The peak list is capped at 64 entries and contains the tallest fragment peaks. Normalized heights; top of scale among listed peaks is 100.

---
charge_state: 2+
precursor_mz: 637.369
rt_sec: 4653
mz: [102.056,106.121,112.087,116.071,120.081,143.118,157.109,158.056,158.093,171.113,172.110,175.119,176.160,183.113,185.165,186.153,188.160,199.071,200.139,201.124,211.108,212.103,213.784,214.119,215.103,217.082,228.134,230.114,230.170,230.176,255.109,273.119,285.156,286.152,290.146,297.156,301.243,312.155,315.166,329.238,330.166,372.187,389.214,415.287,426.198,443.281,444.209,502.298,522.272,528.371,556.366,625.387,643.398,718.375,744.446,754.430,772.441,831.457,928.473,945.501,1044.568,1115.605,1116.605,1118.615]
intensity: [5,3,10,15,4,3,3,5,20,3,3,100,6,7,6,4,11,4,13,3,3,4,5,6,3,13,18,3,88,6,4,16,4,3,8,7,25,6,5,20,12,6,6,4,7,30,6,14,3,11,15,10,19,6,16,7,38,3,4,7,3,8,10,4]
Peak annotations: Imm-E at 102.06; Imm-R-NH3 at 112.09; y1-H2O at 157.11; y1-NH3 at 158.09; y1 at 175.12; internal-LS-H2O at 183.11; internal-SE-H2O at 199.07; internal-NL-CO at 200.14; internal-LS at 201.12; internal-VD at 215.10; internal-SE at 217.08; internal-NL at 228.13; intact tag at 230.17; y2-NH3 at 273.12; y2 at 290.15; internal-NLS-H2O at 297.16; a1 at 301.24; internal-LSE-H2O at 312.16; internal-NLS at 315.17; b1 at 329.24; internal-LSE at 330.17; y3-NH3 at 372.19; y3 at 389.21; a2 at 415.29; b2 at 443.28; internal-NLSE at 444.21; y4 at 502.30; a3 at 528.37; b3 at 556.37; b4-H2O at 625.39; b4 at 643.40; y6 at 718.38; a5 at 744.45; b5-H2O at 754.43; b5 at 772.44; y7 at 831.46; y8-NH3 at 928.47; y8 at 945.50
Likeliest peptide: (+229.16)-VNLSEIVDR
ID confidence: secure, 99%
Modified residues: a TMT 6/10/11-plex tag on the N-terminus; Elemental formula: C52[13C]4H97N14[15N]O18; Matched intensity: 82%; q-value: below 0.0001; Source protein: LD12377p (CG5253, Q9VCX7); Taxon: Drosophila melanogaster; Stretches of unproven order: none

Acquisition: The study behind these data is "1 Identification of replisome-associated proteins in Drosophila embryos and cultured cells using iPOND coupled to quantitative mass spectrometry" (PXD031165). Sample organism: Drosophila melanogaster. Sample conditions: material: whole embryos; time: 3-5 h after egg laying (post-MZT); extract: iPOND streptavidin pull-down of EdU-labelled nascent chromatin; multiplexed conditions: EdU pulse and thymidine chase replicates. Digestion: trypsin. Fragmentation was done with HCD.